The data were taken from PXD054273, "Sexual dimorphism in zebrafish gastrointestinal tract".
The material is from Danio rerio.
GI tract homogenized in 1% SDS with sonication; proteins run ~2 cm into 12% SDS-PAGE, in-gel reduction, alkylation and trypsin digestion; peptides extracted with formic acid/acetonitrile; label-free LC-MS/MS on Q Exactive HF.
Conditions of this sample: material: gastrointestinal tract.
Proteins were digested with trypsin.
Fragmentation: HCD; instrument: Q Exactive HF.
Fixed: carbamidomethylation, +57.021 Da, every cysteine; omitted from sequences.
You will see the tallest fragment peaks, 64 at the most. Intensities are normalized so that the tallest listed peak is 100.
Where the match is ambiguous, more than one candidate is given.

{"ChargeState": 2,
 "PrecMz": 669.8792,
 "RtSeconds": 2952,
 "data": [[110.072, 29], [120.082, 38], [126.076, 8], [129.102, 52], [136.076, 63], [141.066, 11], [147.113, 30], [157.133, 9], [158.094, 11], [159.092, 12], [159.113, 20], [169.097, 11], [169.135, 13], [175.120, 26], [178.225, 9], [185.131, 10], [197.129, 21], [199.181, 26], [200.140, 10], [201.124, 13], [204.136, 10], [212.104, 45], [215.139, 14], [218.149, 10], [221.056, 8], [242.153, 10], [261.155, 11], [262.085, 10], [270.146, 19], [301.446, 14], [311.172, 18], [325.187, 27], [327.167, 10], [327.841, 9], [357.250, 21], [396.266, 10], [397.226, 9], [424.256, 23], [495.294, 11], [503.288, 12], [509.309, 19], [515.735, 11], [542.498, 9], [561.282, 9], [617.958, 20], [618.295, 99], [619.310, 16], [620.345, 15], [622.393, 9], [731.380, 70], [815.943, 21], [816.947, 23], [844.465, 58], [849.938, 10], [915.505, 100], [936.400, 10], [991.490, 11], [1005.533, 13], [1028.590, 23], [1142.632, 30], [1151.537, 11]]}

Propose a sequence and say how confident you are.
  VPNIALLGSGGGQR: near certain, 99%

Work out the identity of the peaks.
157.133 internal-IA-28, 158.094 y1-17, 169.135 a2, 175.120 y1, 185.131 internal-IA, 197.129 b2, 212.104 internal-PN, 311.172 b3, 325.187 internal-PNI, 424.256 b4, 495.294 b5, 509.309 internal-PNIAL, 618.295 y7, 620.345 y13^2+, 622.393 internal-PNIALL, 731.380 y8, 844.465 y9, 915.505 y10, 1028.590 y11, 1142.632 y12

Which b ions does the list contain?
b2, b3, b4 and b5.